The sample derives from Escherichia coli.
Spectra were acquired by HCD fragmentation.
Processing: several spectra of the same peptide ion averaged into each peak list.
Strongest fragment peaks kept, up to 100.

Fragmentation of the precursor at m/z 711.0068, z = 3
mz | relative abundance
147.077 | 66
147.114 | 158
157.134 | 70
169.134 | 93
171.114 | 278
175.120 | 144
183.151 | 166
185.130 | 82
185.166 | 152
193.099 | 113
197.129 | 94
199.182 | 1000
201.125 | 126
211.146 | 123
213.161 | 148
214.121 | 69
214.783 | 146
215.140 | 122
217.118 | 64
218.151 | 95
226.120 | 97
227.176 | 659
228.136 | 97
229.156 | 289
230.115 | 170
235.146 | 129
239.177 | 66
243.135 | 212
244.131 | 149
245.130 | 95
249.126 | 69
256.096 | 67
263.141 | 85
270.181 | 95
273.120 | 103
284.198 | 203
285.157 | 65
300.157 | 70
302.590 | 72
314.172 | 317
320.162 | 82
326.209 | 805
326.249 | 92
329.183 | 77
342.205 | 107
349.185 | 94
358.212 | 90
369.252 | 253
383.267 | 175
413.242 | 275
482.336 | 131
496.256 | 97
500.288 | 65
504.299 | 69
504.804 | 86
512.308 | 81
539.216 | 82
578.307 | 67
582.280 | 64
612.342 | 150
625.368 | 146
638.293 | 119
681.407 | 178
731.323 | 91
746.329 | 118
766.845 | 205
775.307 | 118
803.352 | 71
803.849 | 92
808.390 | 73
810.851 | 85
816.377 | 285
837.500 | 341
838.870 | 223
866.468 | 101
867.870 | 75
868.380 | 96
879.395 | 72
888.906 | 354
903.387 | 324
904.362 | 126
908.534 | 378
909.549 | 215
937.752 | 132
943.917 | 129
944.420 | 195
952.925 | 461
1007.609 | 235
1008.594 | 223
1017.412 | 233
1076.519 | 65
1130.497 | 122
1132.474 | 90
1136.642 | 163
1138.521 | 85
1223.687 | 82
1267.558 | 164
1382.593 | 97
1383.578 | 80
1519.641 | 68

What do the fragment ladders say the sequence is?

Given a precursor m/z of 711.0068 and a charge of 3+, the neutral mass equals 2129.999 Da.

y series (read from the C-terminus; start 19.018, water plus a proton):
y1 175.120: +156.102 = R
y3 349.185: +174.065 = perhaps A + C, or S + S (order unknown)
y4 496.256: +147.071 = F
y? 1017.412: +521.156 = a gap of unknown composition
y? 1130.497: +113.085 = L/I
y? 1267.558: +137.061 = H
y? 1382.593: +115.035 = D
y? 1519.641: +137.048 = H
From the last y ion up to MH+: 611.36 = a gap of unknown composition

We read the b series from the N-terminus, starting from a proton (1.007):
b2 227.176: +226.169 = tentatively L/I + L/I
b3 326.249: +99.073 = V

b 326.249 plus y 1519.641 differs from the neutral mass plus two protons by 286.12 = a gap of unknown composition

Partial sequence: [gap 226.169]V[gap 286.12]HDHL[gap 521.156]F[gap 174.065]R. L is written for L/I.

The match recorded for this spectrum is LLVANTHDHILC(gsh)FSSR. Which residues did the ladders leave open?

226.169 = LL (calculated 226.168)
286.12 = ANT (calculated 286.128)
521.156 = LC(gsh) (calculated 521.161)
174.065 = SS (calculated 174.064)
Whole peptide: calculated 2129.999 Da, measured 2129.999.

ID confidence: near certain, 99%
Ion assignments:
* 175.120 = y1
* 349.185 = y3
* 496.256 = y4
* 1017.412 = y6
* 1130.497 = y7
* 1267.558 = y8
* 1382.593 = y9
* 1519.641 = y10
* 810.851 = y11^2+
* 867.870 = y12^2+
* 903.387 = y13^2+
* 952.925 = y14^2+
* 227.176 = b2
* 326.249 = b3
* 245.130 = y2-NH3
* 943.917 = y14-H2O^2+
* 944.420 = y14-NH3^2+
* 199.182 = a2
* 284.198 = int LVA
* 285.157 = int VAN
* 868.380 = y12^2+ 13C
* 1383.578 = y9 13C